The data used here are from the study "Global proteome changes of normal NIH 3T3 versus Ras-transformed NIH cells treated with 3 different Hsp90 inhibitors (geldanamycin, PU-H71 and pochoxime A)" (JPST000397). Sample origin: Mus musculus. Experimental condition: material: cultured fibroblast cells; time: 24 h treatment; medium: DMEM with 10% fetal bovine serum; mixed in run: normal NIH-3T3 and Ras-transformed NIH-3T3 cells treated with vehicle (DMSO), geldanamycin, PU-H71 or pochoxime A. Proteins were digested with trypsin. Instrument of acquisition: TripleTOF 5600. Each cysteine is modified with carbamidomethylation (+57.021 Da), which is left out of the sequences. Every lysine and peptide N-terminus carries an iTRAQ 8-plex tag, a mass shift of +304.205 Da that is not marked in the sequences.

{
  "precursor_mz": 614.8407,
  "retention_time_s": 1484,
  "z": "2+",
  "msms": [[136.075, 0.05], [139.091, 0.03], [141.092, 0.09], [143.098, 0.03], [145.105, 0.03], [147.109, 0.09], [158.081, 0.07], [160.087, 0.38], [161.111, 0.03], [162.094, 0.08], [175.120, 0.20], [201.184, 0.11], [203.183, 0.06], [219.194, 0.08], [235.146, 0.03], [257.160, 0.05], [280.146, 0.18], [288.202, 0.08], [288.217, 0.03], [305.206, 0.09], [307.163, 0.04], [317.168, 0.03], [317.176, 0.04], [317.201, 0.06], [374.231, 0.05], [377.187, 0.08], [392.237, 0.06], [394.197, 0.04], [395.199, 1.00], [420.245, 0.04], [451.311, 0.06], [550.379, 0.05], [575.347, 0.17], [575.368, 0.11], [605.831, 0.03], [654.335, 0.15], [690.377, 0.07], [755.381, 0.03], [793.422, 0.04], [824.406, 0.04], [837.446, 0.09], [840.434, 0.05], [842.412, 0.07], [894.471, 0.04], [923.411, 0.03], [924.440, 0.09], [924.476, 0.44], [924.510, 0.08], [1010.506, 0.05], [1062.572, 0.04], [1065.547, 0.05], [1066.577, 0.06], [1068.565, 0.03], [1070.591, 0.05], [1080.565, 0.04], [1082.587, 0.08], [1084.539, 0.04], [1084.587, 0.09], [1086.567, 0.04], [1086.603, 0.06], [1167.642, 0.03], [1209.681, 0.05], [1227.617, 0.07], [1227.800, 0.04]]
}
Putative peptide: SFDTSLVR, firm
Chemical formula: C47[13C]7H89N14[15N]O17
Mass error: -7.9 ppm
Share of listed intensity explained: 17%
Source protein: Renin receptor (Atp6ap2, Q9CYN9)
Protein positions: 269-276
Precursor neutral mass: 1227.667 Da
Residues whose order the peaks leave open: L6-V7
Fragment matches: 175.120: y1; 257.160: y2-NH3; 392.237: b1; 575.347: y5; 605.831: p-H2O++; 654.335: b3; 690.377: y6; 755.381: b4; 824.406: b5-H2O; 837.446: y7; 842.412: b5